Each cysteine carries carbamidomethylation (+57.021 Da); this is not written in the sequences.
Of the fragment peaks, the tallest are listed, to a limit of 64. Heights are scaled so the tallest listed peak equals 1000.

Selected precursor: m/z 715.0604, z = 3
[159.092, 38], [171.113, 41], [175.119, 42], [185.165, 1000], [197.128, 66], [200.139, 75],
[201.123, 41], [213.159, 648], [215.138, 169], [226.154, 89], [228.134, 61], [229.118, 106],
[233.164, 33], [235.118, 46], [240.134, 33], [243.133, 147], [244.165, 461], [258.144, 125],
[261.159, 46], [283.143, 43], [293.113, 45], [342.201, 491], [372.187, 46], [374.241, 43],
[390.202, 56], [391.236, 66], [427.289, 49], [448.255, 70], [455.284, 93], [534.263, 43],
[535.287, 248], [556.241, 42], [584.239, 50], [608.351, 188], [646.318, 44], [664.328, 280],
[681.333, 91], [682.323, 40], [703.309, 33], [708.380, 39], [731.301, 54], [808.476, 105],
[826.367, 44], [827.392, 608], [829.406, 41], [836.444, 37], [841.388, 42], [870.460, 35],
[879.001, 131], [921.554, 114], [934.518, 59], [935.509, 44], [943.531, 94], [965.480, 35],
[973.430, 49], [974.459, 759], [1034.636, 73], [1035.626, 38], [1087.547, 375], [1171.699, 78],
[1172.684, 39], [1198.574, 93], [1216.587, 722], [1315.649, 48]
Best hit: SGLETEEILHLLSLPHVQK - 90%
Mods: none
Molecular formula: C96H159N25O30
Monoisotopic mass: 2142.1685 Da
Precursor error: -4.2 ppm
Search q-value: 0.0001
Source protein: Lysophospholipase (BATR1942_20770, A0ABN3ZIE5)
Position in protein: 49-67
Organism: Bacillus atrophaeus
Stretches of unproven order: S1-L3, T5-L9, S13-L14, P15-H16, V17-K19
Ion assignments: 374.24 = y3, 608.35 = y5, 808.48 = y7, 921.55 = y8, 1034.64 = y9, 1171.70 = y10, 879.00 = y15++, 943.53 = y16++, 258.14 = b3, 934.52 = y16-H2O++, 240.13 = b3-H2O, 841.39 = b8-H2O
Apparently also in the isolation window: LVELFYESGFPK, 2+, precursor 714.87. Ions: 213.16 = b2, 244.17 = y2, 342.20 = b3, 391.24 = y3, 448.26 = y4, 535.29 = y5, 664.33 = y6, 827.39 = y7, 974.46 = y8, 1087.55 = y9, 1216.59 = y10

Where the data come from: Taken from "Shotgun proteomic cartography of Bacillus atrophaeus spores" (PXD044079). Species: Bacillus atrophaeus ATCC 9372. Sample conditions: strain: ATCC 9372; material: spores; extract: SDS-PAGE single band, trypsin digest. Cleaved with trypsin. These spectra were measured on Q Exactive HF.